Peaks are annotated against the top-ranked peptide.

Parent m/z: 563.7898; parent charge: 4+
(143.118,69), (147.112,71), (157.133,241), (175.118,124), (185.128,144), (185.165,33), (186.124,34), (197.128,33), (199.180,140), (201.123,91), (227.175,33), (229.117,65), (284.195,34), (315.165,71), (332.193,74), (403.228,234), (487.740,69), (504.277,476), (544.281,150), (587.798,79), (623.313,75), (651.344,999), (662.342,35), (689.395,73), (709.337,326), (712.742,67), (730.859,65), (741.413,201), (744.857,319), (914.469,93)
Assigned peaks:
y(1) +K 147.11
y(3) +QG 332.19
y(4) +A 403.23
y(5) +T 504.28
y(6) +F 651.34
b(9)(2+) 487.74
b(10)(2+) +L 544.28
b(11)(2+) +S 587.80
b(12)(2+) +A 623.31
b(14)(2+) +N(deam)G 709.34
b(15)(2+) +A 744.86
y(2)-H2O 186.12
y(3)-NH3 315.17
int(AI-CO) 157.13
int(AI) 185.13
int(LL-CO) 199.18
int(LS) 201.12
int(LL) 227.18
int(DL) 229.12
Best match: KAGM(ox)ERGDLLSAN(deam)GAIFTAQGK (probable, 95%)
Molecular formula: C95H158N28O33S
Calculated mass: 2251.1267 Da
Mass error: +1.5 ppm
Share of listed intensity explained: 82%
Order not fixed by the main ion series: K1-L9, N13-G14, Q20-G21

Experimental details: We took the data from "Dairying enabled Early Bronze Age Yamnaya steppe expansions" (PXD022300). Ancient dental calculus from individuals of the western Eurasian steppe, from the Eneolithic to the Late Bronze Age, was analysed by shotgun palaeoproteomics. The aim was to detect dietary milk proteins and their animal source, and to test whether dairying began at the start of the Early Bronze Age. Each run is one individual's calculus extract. Sample conditions: organism: Homo sapiens; material: dental calculus (ancient). Peptides were produced with trypsin as the protease. Instrument for these spectra: Q Exactive HF.